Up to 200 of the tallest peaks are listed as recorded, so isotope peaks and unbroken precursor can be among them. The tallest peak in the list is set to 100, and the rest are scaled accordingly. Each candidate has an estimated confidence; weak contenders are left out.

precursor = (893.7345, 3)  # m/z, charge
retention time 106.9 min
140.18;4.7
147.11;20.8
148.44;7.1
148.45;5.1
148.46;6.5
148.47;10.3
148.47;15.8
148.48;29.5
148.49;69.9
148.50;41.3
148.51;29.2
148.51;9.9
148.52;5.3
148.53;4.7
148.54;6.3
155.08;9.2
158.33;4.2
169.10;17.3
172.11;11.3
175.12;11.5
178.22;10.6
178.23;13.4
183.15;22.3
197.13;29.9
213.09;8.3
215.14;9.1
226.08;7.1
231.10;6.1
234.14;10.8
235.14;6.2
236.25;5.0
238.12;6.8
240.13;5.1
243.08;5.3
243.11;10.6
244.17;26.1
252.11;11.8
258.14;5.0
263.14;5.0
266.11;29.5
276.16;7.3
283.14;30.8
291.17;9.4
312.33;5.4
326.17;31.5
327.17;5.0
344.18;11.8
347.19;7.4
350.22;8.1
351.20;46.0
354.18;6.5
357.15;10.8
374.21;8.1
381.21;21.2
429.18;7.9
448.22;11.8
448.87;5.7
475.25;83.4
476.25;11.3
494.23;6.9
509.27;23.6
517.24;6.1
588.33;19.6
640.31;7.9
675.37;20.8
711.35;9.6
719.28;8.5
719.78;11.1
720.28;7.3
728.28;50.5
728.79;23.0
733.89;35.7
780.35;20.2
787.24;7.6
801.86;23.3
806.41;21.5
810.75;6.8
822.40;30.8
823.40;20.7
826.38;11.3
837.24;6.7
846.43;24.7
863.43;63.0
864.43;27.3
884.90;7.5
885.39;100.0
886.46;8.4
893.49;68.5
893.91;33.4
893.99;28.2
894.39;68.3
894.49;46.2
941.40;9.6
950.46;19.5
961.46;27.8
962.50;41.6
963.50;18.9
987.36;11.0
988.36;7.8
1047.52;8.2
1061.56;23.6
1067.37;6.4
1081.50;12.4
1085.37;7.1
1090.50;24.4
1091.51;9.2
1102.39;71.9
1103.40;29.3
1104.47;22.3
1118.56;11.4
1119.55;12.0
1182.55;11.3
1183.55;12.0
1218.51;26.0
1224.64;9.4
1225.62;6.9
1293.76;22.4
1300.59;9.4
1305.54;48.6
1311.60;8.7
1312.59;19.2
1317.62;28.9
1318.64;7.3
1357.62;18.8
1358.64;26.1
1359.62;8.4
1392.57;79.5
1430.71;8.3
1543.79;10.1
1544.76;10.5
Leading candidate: NHESDSSTEDPGQAYVVGMSLPSSGK
Confidence: confident
Molecular formula: C110H171N31O45S | Precursor mass error: +1.9 ppm | Intensity explained: 25% | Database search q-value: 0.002 | Observed mass: 2678.182 Da
Marked peaks:
| m/z | ion |
|---|---|
| 475.25 | y5 |
| 1102.39 | b10 |
| 863.43 | y9 |
| 728.28 | b14++ |
| 962.50 | y10 |
| 1103.40 | b10 isotope |
| 864.43 | y9 isotope |
| 1061.56 | y11 |
| 728.79 | b14++ isotope |
| 806.41 | y8 |
| 675.37 | y7 |
| 147.11 | y1 |
| 588.33 | y6 |
| 963.50 | y10 isotope |
| 252.11 | b2 |
| 476.25 | y5 isotope |
| 719.78 | b14-H2O++ isotope |
| 987.36 | b9 |
| 1224.64 | y12 |
| 291.17 | y3 |
| 719.28 | b14-H2O++ |
| 988.36 | b9 isotope |
| 720.28 | b14-H2O++ 2nd isotope |
| 1085.37 | b10-NH3 |
| 226.08 | b4-NH3++ |
| 354.18 | int(PGQA) |
| 517.24 | int(PGQAY) |
Probable co-eluting peptide: QGPISSNYDDAMQFSK [z=2] - y2 234.14, b3 283.14, y3 381.21, y4 509.27, y5 640.31, y6 711.35, y7 826.38, y8 941.40, y9 1104.47, y10 1218.51, y11 1305.54, y12 1392.57

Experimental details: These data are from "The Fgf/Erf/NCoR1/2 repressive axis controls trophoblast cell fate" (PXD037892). Organism: Mus musculus. Sample details: strain: TSGFP trophoblast stem cell line; material: trophoblast stem cells; genotype: Tbl1x-3xFlag overexpression; treatment: PD0325901; dose: 3 µM; extract: anti-FLAG co-immunoprecipitation of nuclear extract, on-bead digest; method: Orbitrap Fusion Lumos. Protease used: trypsin. The fragmentation method was HCD.